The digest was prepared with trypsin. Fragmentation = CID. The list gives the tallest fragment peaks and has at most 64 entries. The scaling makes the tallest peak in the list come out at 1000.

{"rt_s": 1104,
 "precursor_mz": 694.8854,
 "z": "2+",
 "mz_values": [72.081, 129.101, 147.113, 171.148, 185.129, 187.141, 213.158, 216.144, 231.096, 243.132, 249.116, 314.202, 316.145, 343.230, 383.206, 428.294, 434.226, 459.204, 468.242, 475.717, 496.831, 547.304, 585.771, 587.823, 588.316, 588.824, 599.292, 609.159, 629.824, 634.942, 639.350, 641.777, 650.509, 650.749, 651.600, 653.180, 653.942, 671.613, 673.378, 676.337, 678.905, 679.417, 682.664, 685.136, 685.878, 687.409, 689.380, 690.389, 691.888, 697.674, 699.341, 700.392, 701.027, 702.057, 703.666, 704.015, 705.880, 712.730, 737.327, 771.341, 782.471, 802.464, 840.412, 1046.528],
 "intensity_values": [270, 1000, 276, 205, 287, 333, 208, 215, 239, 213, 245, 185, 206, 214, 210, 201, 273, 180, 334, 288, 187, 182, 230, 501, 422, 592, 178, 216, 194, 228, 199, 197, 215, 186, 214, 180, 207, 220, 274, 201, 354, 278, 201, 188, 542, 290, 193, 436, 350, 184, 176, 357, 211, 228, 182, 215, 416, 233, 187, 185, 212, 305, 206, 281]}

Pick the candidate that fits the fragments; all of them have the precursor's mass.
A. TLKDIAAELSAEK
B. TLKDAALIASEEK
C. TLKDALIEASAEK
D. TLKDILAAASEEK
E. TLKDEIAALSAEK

E, i.e. TLKDEIAALSAEK. Series b and y, matched ions: 6 for A, 4 for B, 5 for C, 4 for D and 9 for E.

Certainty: 99%
Fragment matches:
y1-H2O: 129.101
y1: 147.113
a2: 187.141
b3: 343.230
y4: 434.226
y5: 547.304
y11^2: 587.823
parent-H2O^2: 685.878
y7: 689.380
b6: 700.392
y8: 802.464
y10: 1046.528